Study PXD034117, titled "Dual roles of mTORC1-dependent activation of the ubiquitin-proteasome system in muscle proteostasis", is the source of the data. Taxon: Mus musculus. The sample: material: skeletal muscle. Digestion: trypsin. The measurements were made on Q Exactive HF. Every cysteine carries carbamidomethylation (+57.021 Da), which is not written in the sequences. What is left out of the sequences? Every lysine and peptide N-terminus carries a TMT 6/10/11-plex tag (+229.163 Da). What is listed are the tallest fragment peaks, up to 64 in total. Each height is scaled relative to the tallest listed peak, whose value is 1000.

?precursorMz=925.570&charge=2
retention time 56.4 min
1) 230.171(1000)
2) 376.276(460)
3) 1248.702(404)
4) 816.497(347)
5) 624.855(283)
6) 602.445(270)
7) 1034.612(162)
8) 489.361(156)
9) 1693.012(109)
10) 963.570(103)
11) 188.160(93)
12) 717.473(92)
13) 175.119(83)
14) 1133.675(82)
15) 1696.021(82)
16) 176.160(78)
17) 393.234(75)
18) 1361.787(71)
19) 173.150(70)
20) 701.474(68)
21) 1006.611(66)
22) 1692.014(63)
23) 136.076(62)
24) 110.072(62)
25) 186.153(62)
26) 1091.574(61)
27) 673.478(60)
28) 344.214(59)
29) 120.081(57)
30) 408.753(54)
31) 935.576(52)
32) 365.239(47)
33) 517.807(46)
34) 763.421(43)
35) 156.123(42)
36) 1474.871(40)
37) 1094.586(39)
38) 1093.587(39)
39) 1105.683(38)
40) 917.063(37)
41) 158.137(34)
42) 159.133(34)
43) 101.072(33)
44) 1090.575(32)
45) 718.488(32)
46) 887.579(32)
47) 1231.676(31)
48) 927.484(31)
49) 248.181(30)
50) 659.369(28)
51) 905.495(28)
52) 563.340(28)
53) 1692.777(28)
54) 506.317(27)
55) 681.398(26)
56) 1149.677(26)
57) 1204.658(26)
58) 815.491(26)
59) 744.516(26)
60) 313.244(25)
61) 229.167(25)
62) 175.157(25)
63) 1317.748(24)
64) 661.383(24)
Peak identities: immonium F 120.081; cleaved tag 230.171; b1 344.214; y1 376.276; y2 489.361; b5^2+ 517.807; y3 602.445; b7^2+ 624.855; a2 673.478; b8^2+ 681.398; b2 701.474; y4 717.473; b3 816.497; y6 887.579; prec-NH3^2+ 917.063; a4 935.576; b4 963.570; a5 1006.611; b5 1034.612; a6 1105.683; b6 1133.675; y8 1149.677; b7-NH3 1231.676; b7 1248.702; b8 1361.787; b9 1474.871
Top candidate: NKDFAVDIIK
Est. probability: 0.90
Formula: C77[13C]12H147N16[15N]3O22 | Explained intensity: 70% | Cleavages seen: 9 of 9 | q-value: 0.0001